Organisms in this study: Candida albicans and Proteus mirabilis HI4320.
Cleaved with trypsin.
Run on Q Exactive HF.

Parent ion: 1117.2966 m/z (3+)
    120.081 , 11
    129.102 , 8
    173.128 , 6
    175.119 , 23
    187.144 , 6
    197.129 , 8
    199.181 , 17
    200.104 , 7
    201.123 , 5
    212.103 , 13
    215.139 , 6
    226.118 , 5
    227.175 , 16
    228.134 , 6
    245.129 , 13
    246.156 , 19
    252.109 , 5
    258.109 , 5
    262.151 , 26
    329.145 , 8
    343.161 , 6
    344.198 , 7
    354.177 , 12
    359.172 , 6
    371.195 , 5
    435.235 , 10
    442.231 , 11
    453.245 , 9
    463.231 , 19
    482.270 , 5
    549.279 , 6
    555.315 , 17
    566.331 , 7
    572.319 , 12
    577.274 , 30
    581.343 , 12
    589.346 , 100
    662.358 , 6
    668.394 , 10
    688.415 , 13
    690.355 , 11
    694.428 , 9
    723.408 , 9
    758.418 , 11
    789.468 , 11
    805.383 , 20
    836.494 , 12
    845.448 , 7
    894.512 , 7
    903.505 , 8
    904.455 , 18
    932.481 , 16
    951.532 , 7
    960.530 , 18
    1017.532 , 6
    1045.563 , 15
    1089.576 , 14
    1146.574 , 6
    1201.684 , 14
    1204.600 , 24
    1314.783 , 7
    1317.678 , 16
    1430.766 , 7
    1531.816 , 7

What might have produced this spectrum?
IIAQELSVKPQQVLSAITLLDEGNTVPFVAR (confidence 99%)

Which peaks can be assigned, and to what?
175.119 [y1], 246.156 [y2], 589.346 [y5], 688.415 [y6], 789.468 [y7], 903.505 [y8], 960.530 [y9], 1089.576 [y10], 1204.600 [y11], 1317.678 [y12], 1430.766 [y13], 1531.816 [y14], 227.175 [b2], 555.315 [b5], 668.394 [b6], 572.319 [y5-17], 836.494 [b8-18], 199.181 [a2], 173.128 [internal LS-28], 187.144 [internal IT-28], 197.129 [internal VP], 200.104 [internal AQ], 201.123 [internal LS], 215.139 [internal IT], 226.118 [internal PQ], 228.134 [internal QV], 245.129 [internal PF], 258.109 [internal QE], 329.145 [internal AQE], 344.198 [internal VPF], 354.177 [internal PQQ], 371.195 [internal QEL], 442.231 [internal IAQE], 453.245 [internal PQQV], 482.270 [internal KPQQ], 566.331 [internal PQQVL], 120.081 [F immonium]